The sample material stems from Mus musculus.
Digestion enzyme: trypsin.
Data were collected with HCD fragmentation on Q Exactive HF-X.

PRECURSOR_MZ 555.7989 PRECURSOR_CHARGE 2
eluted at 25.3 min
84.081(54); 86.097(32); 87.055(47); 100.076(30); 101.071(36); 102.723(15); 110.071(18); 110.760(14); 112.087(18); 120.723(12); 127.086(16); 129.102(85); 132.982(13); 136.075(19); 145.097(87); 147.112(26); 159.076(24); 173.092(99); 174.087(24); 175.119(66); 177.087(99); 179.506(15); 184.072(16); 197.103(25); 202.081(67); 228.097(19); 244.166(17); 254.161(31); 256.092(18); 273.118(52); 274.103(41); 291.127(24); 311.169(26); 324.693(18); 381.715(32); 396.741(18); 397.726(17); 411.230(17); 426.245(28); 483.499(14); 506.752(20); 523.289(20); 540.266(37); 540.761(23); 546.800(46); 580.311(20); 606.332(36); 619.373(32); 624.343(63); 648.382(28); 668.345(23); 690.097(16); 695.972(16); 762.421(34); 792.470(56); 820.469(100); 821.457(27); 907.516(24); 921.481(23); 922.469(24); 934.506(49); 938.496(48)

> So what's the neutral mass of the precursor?
Taking the proton mass 1.00728 off the m/z and then multiplying by 2 gives 1109.583 Da.

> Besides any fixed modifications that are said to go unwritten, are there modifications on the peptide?
No, none to report.

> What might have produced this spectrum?
ATPRPTPVNSA - firm

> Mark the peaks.
Imm-N 87.055; Imm-R-NH3 112.087; a2 145.097; y2-H2O 159.076; b2 173.092; int. NS-CO 174.087; y2 177.087; int. NS-H2O 184.072; int. NS 202.081; int. PR 254.161; y3-H2O 273.118; y3-NH3 274.103; y3 291.127; int. PVN 311.169; b4 426.245; b5 523.289; precursor-H2O^2 546.800; b6-H2O 606.332; b6 624.343; int. PRPTPV 648.382; a8 792.470; b8 820.469; y9-NH3 921.481; b9 934.506; y9 938.496

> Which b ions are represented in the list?
b2, b4, b5, b6, b8 and b9.

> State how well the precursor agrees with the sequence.
Theoretical m/z = 555.7987, thus error = +0.3 ppm.

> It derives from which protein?
Treacle protein (Tcof1, O08784), residues 103 to 113.

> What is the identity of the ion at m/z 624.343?
At m/z 624.343: b6, corresponding to the first 6 residues (ATPRPT), charge 1+.